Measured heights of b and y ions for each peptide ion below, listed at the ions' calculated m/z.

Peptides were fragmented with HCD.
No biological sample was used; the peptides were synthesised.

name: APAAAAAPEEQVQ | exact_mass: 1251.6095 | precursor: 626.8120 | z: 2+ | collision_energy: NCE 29
mz	int	Ion
147.076	100	y(1)
169.097	5	b(2)
240.134	9	b(3)
246.145	33	y(2)
311.171	14	b(4)
382.208	13	b(5)
453.246	27	b(6)
524.283	41	b(7)
621.336	3	b(8)
729.341	12	y(6)
750.378	13	b(9)
879.421	12	b(10)
1007.479	25	b(11)
1106.548	15	b(12)

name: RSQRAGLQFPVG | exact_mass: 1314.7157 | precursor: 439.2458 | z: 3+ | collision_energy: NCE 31
mz	int	Ion
175.108	1	y(2)
264.654	1	b(4)++
272.160	5	y(3)
300.172	1	b(5)++
328.683	2	b(6)++
385.225	11	b(7)++
449.254	100	b(8)++
522.789	99	b(9)++
571.315	3	b(10)++
620.849	1	b(11)++
897.501	2	b(8)

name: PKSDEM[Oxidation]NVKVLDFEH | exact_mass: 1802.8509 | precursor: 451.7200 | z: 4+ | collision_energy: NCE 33
mz	int	Ion
156.077	100	y(1)
157.097	1	b(3)++
214.611	8	b(4)++
216.598	2	y(3)++
226.155	13	b(2)
274.111	1	y(4)++
279.132	2	b(5)++
285.119	17	y(2)
313.187	3	b(3)
330.653	3	y(5)++
352.650	4	b(6)++
380.187	1	y(6)++
382.194	3	b(10)+++
409.671	5	b(7)++
428.214	11	b(4)
432.188	25	y(3)
444.235	9	y(7)++
459.205	2	b(8)++
493.769	3	y(8)++
523.253	4	b(9)++
547.215	38	y(4)
550.790	6	y(9)++
557.257	5	b(5)
569.607	1	y(14)+++
572.787	6	b(10)++
624.308	2	y(10)++
629.329	1	b(11)++
660.299	21	y(5)
686.842	1	b(12)++
704.292	2	b(6)
759.367	11	y(6)
760.377	4	b(13)++
818.335	4	b(7)
887.462	4	y(7)
917.403	7	b(8)
986.531	1	y(8)
1045.498	1	b(9)

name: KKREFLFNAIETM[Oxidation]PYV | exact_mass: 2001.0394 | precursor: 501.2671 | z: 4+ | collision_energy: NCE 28
mz	int	Ion
118.086	10	y(1)
129.102	5	b(2)++
281.150	2	y(2)
355.206	3	b(8)+++
378.202	18	y(3)
378.885	2	b(9)+++
401.750	1	b(6)++
475.285	5	b(7)++
493.277	1	b(12)+++
525.238	2	y(4)
532.306	28	b(8)++
542.289	1	b(13)+++
567.825	100	b(9)++
624.367	8	b(10)++
626.285	1	y(5)
688.888	2	b(11)++
739.412	2	b(12)++
755.328	2	y(6)
812.929	5	b(13)++

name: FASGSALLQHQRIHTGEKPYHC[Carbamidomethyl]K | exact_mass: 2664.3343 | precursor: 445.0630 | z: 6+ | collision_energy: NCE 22
mz	int	Ion
147.113	1	y(1)
219.113	11	b(2)
306.145	1	b(3)
307.143	3	y(2)
352.663	7	y(5)++
363.166	4	b(4)
373.847	2	y(9)+++
450.198	9	b(5)
509.261	100	y(12)+++
521.235	13	b(6)
551.947	6	y(13)+++
560.266	3	y(9)++
597.634	18	y(14)+++
634.320	5	b(7)
640.320	9	y(15)+++
678.015	5	y(16)+++
704.318	3	y(5)
715.709	2	y(17)+++

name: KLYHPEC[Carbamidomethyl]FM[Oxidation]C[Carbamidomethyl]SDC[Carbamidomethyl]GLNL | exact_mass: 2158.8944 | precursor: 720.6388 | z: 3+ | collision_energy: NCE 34
mz	int	Ion
132.102	92	y(1)
242.186	9	b(2)
246.145	72	y(2)
405.250	18	b(3)
464.721	7	b(7)++
538.255	26	b(8)++
542.309	100	b(4)
611.773	40	b(9)++
691.788	20	b(10)++
735.304	9	b(11)++
768.404	17	b(6)
792.818	34	b(12)++
901.344	24	b(14)++
1075.503	14	b(8)

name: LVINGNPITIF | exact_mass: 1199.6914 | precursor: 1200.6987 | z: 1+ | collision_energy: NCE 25
mz	int	Ion
166.086	1	y(1)
213.160	3	b(2)
326.244	3	b(3)
380.218	3	y(3)
440.287	5	b(4)
497.308	5	b(5)
590.355	100	y(5)
611.351	58	b(6)
704.398	5	y(6)
708.404	21	b(7)
761.419	3	y(7)
821.488	42	b(8)
875.462	6	y(8)
922.536	43	b(9)
988.546	11	y(9)
1035.620	40	b(10)

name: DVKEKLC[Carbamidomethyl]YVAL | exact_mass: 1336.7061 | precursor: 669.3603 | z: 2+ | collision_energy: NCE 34
mz	int	Ion
132.102	63	y(1)
203.139	100	y(2)
215.103	45	b(2)
302.207	6	y(3)
343.198	9	b(3)
357.213	9	b(6)++
433.744	3	y(7)++
465.271	2	y(4)
472.240	31	b(4)
518.760	20	b(8)++
562.313	7	y(9)++
568.294	11	b(9)++
600.335	16	b(5)
603.813	3	b(10)++
713.419	20	b(6)
866.480	6	y(7)
873.450	17	b(7)
995.523	7	y(8)
1036.513	23	b(8)
1123.618	9	y(9)
1135.582	16	b(9)
1206.619	3	b(10)